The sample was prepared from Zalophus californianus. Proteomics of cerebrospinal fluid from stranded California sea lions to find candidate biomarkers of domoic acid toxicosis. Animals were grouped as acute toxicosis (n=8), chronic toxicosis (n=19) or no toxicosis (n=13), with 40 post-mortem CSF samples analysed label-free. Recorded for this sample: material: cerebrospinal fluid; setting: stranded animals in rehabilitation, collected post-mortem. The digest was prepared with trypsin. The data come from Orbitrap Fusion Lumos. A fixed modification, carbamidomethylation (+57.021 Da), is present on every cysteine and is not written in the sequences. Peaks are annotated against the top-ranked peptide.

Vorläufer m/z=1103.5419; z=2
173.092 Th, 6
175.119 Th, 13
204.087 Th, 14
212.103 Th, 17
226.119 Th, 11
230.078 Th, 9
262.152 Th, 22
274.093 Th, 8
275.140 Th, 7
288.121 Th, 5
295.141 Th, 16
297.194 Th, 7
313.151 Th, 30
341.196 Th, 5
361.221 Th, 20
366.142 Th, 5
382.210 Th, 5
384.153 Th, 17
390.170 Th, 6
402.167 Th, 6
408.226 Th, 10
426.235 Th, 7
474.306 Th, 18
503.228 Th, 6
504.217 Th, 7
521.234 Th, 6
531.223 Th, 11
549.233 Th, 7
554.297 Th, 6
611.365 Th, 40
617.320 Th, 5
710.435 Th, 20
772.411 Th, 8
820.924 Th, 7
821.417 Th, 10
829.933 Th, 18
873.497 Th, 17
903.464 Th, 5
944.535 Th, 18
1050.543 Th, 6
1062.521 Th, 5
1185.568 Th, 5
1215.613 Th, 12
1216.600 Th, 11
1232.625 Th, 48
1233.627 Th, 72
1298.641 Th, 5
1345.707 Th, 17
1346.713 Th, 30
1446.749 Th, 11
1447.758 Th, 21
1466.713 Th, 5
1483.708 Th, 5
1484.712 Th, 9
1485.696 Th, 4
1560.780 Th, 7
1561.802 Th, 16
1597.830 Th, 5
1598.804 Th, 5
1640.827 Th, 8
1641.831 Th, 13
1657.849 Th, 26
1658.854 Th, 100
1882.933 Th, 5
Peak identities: y1 +R 175.119, y2 +S 262.152, y3 +V 361.221, y4 +L 474.306, y5 +H 611.365, y6 +V 710.435, y7 +Y 873.497, y8 +A 944.535, y10 +QC 1232.625, y11 +I 1345.707, y12 +T 1446.749, y14 +PN 1657.849, b2 +TA 173.092, b3 +D 288.121, b5 +GG 402.167, b6 +F 549.233, y10-NH3 1215.613, y14-NH3 1640.827, y14-NH3(2+) 820.924, b5-H2O 384.153, b6-H2O 531.223, a6 521.234, int. DGG 230.078, int. PNT-H2O 295.141, int. PNT 313.151, int. PNTI 426.235, int. TIQC 503.228, int. PNTIQ 554.297, y10 13C 1233.627, y14-NH3 13C 1641.831
Likeliest peptide: TADGGFPNTIQCAYVHLVSR
Match confidence: secure
Elemental formula: C96H148N28O30S | Intensity explained: 57% | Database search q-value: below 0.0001 | Source protein: Kallikrein-6 (KLK6, A0A6J2EVS8) | Position in protein: 148-167 | Stretches of unproven order: T1-A2, P7-N8, Q11-C12